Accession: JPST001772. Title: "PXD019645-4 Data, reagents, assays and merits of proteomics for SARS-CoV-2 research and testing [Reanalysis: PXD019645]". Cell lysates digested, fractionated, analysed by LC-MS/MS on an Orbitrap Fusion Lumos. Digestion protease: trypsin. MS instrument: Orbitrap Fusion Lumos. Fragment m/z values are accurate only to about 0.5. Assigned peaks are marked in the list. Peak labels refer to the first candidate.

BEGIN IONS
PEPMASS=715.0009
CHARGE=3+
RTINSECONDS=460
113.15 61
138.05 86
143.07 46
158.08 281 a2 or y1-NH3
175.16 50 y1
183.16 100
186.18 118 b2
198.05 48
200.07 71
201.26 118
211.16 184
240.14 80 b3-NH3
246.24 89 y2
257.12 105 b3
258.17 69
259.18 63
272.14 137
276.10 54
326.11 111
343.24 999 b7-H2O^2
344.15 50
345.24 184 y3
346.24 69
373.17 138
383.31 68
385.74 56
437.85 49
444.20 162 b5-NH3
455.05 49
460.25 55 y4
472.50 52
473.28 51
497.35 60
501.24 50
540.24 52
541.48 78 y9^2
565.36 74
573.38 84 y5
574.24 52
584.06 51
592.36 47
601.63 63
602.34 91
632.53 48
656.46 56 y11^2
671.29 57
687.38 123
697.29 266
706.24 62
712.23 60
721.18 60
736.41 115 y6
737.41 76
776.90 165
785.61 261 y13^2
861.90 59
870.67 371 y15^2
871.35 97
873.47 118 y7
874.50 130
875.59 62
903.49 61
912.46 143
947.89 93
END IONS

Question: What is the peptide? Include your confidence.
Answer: NAAM[Oxidation]GLEEETHAHYIDVAR
Certainty: 0.99

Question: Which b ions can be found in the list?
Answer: b2 and b3.

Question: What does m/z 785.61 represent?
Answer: Peak at m/z 785.61, assigned y13^2: the last 13 residues (EEETHAHYIDVAR), charge 2+.

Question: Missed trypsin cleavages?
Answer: Zero missed sites.

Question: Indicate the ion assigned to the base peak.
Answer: m/z 343.24 corresponds to b7-H2O^2, i.e. the first 7 residues (NAAMGLE), charge 2+ after loss of water.